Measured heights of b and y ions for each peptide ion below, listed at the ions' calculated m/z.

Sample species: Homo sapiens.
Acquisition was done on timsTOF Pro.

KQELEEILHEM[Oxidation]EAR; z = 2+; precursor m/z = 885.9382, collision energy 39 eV
522.2341 100 y4
628.3301 56 b5
788.3356 92 y6
870.4567 81 b7
901.4196 54 y7
983.5408 27 b8
1014.5037 21 y8
1143.5463 38 y9

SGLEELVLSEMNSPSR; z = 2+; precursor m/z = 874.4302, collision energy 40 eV
359.2037 44 y3
387.1874 54 b4
446.2358 20 y4
516.2300 50 b5
560.2787 46 y5
629.3141 100 b6
691.3192 56 y6
728.3825 62 b7
820.3618 24 y7
841.4666 49 b8
907.3938 72 y8
928.4986 47 b9
1020.4778 53 y9
1119.5463 21 y10
1232.6304 53 y11
1302.6246 12 b12
1361.6730 22 y12
1389.6566 34 b13

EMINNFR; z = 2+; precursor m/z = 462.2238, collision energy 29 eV
261.0904 19 b2
322.1874 71 y2
436.2303 3 y3
550.2732 69 y4
663.3573 100 y5
794.3978 26 y6

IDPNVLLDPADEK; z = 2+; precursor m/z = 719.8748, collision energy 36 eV
276.1554 84 y2
440.2140 52 b4
462.2195 72 y4
539.2824 45 b5
559.2722 75 y5
652.3665 36 b6
674.2991 63 y6
765.4505 62 b7
787.3832 52 y7
900.4673 100 y8
977.5302 19 b9
999.5357 49 y9
1113.5786 40 y10
1163.5942 36 b11
1210.6313 43 y11
1292.6368 31 b12